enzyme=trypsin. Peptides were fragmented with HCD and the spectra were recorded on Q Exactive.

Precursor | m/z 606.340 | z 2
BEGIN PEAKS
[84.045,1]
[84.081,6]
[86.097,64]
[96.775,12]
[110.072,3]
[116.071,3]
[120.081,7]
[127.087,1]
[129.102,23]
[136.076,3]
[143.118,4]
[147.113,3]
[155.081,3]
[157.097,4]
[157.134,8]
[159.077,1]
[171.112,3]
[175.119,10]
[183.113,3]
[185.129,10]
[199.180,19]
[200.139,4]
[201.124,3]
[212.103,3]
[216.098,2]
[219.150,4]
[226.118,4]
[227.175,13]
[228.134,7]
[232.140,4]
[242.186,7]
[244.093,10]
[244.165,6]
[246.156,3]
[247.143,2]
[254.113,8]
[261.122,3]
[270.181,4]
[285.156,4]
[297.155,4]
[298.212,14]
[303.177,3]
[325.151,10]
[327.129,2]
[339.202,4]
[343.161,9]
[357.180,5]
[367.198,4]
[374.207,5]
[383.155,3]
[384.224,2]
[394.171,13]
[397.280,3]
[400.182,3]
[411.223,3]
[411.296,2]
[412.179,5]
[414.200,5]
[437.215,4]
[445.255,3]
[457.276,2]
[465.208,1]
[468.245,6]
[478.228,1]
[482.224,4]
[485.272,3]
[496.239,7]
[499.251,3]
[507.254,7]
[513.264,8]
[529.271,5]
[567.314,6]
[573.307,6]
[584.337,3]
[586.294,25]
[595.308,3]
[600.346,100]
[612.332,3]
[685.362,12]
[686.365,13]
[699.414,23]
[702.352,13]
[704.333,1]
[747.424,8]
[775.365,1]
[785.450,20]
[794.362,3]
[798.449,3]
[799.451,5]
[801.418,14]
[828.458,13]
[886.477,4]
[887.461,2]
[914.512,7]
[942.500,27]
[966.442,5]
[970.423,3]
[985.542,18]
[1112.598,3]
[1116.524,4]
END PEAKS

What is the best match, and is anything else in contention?
VGINEVPSGLAR, confident, 99%

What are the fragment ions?
84.045 = immonium E-H2O; 86.097 = immonium L/I; 129.102 = a2; 157.097 = b2; 175.119 = y1; 242.186 = a3; 246.156 = y2; 270.181 = b3; 285.156 = internal GIN; 325.151 = internal NEV-H2O; 343.161 = internal NEV; 357.180 = internal INE; 367.198 = b4-NH3; 384.224 = b4; 414.200 = internal GINE; 485.272 = a5; 496.239 = b5-NH3; 513.264 = b5; 584.337 = a6; 595.308 = b6-NH3; 600.346 = y6; 612.332 = b6; 699.414 = y7; 828.458 = y8; 942.500 = y9; 1112.598 = y11

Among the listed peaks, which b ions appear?
b2, b3, b4, b5 and b6.

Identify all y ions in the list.
y1, y2, y6, y7, y8, y9 and y11.

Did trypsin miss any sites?
No missed cleavages.